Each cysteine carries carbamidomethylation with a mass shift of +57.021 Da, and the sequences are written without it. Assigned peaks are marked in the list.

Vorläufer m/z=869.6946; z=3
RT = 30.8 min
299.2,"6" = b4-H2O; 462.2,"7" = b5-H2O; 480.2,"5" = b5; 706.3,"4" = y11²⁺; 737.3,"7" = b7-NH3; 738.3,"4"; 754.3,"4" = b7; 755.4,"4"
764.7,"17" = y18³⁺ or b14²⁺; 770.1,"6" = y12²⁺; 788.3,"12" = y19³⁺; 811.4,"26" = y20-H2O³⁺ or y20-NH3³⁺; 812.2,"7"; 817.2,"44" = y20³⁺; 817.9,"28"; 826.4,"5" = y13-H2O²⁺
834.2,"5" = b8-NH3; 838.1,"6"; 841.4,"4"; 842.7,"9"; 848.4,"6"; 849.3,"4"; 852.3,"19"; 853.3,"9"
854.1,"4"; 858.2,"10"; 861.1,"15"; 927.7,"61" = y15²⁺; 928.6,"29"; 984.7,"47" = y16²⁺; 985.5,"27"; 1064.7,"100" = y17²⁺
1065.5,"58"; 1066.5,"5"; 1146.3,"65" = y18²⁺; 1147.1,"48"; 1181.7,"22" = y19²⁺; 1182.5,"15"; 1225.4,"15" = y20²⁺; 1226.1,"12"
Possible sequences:
1. SASAYCNPSMQAEMHM(ox)EQSLYR: 50%
2. SASAYCNPSMQAEM(ox)HMEQSLYR: 30%
3. SASAYCNPSM(ox)QAEMHMEQSLYR: 10%
Same sequence; the site is what is uncertain.
Observed mass: 2606.062 Da

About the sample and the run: Conditions of this sample: run type: standard; material: synthetic tryptic peptide pool. Note that the data were acquired on Orbitrap Fusion ETD with CID fragmentation. MS2 resolution: low (0.5 m/z tolerance). No biological sample was used; the peptides were synthesised.